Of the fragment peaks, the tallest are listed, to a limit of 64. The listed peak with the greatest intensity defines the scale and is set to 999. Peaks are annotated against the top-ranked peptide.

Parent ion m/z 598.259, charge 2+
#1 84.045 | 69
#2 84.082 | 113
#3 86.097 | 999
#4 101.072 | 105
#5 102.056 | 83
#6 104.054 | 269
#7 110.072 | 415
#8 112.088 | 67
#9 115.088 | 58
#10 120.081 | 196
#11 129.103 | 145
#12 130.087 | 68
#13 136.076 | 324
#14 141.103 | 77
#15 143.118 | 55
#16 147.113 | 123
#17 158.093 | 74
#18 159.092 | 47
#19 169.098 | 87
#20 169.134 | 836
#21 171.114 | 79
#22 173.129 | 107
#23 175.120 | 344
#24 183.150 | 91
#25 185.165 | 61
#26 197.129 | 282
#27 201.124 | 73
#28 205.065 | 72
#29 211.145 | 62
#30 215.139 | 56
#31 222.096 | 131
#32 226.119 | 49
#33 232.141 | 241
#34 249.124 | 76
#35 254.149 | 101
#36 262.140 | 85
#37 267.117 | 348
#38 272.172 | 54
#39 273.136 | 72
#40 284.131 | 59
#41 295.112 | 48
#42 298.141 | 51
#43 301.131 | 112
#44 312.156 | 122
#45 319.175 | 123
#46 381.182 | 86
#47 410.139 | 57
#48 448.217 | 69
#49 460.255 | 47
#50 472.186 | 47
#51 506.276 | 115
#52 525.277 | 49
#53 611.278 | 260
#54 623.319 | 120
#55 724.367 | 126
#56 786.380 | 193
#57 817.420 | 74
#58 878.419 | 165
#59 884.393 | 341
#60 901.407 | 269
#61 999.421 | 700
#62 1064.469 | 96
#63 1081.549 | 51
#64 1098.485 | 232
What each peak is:
* 86.097 = L/I immonium
* 104.054 = M immonium
* 112.088 = R-NH3 immonium
* 136.076 = Y immonium
* 158.093 = y1-NH3+
* 175.120 = y1+
* 232.141 = y2+
* 267.117 = a2+
* 295.112 = b2+
* 410.139 = b3+
* 460.255 = y4+
* 623.319 = y5+
* 786.380 = y6+
* 901.407 = y7+
* 1064.469 = y8+
Proposed sequence: MYDYYLDGR, firm, 99%
Formula: C54H74N12O17S | Matched intensity: 34% | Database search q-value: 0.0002 | Protein: S-adenosyl methyltransferase (SRIMR7_05735, A0ABY3YVG7) | Protein's organism: Streptomyces rimosus | Precursor neutral mass: 1194.503 Da

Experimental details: The sample originates from Streptomyces rimosus subsp. rimosus. The enzyme used for digestion was trypsin. These spectra were measured on Q Exactive HF. Charge deconvolution was applied to those fragments whose charge was readable.